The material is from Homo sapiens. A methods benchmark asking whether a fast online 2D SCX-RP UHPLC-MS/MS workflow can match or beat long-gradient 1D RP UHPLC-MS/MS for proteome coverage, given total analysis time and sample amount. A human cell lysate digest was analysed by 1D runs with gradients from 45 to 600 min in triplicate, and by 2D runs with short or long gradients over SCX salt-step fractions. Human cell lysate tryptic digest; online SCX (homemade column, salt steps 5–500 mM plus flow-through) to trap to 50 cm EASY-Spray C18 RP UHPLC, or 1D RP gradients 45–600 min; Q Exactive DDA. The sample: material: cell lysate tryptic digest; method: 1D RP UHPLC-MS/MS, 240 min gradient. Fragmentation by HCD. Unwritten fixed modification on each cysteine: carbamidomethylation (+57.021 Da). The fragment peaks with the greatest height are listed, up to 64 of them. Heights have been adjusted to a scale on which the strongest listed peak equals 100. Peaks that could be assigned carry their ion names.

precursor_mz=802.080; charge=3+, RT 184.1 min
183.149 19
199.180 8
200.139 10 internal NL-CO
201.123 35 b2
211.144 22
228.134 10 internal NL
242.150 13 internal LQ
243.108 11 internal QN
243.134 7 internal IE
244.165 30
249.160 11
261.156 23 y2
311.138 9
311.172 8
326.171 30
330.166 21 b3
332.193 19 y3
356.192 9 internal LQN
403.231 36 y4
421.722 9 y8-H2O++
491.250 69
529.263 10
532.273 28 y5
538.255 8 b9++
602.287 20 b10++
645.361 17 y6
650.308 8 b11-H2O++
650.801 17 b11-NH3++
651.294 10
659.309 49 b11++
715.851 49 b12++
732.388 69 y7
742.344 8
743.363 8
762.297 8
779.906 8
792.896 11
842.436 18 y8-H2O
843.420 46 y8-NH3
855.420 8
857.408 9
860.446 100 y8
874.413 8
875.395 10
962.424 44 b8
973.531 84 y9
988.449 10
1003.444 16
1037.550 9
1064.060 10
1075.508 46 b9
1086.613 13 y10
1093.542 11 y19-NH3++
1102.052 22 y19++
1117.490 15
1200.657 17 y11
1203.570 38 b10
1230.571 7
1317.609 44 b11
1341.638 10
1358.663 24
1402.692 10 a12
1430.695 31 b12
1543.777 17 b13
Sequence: SIEMSREELQNLIQSLEAANK as its M+1 isotope (prob. 0.90)
PTMs: none
Theoretical neutral mass: 2402.2111 Da
Backbone bonds with an ion: 14 of 20
Protein match: COMM domain-containing protein 8 (COMMD8, Q9NX08)
Precursor neutral mass: 2403.218 Da (M+1 peak)
Stretches of unproven order: S1-I2, M4-E8, N20-K21